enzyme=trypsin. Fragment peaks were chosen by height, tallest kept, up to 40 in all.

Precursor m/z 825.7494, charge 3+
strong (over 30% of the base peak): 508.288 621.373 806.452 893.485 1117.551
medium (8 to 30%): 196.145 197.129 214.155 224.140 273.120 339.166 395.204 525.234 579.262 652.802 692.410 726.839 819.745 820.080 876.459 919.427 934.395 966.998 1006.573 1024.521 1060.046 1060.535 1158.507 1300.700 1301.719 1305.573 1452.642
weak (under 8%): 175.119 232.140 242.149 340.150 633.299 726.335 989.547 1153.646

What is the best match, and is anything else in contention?
QIDADFDRVDFFISNAIIYGR
Estimated probability: 99%

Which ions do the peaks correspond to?
175.119: y1
232.140: y2
395.204: y3
508.288: y4
621.373: y5
692.410: y6
806.452: y7
893.485: y8
1006.573: y9
1153.646: y10
1300.700: y11
966.998: y16^2+
1024.521: y17^2+
1060.046: y18^2+
1117.551: y19^2+
242.149: b2
876.459: y8-NH3
989.547: y9-NH3
224.140: b2-H2O
339.166: b3-H2O
340.150: b3-NH3
525.234: b5-H2O
1158.507: b10-NH3
579.262: b10-H2O^2+
1305.573: b11-NH3
652.802: b11-H2O^2+
1452.642: b12-NH3
726.335: b12-H2O^2+
919.427: b16-NH3^2+
214.155: a2
819.745: precursor-H2O^3+
820.080: precursor-NH3^3+
273.120: int SNA
726.839: b12-H2O^2+ iso1

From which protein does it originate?
Enoyl-ACP reductase (RGC63_04430, A0A2A6VZN0, Helicobacter pylori), residues 81 to 101 (not unique: other genes encoding it, 24).

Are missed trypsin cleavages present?
Missed after R8; count 1.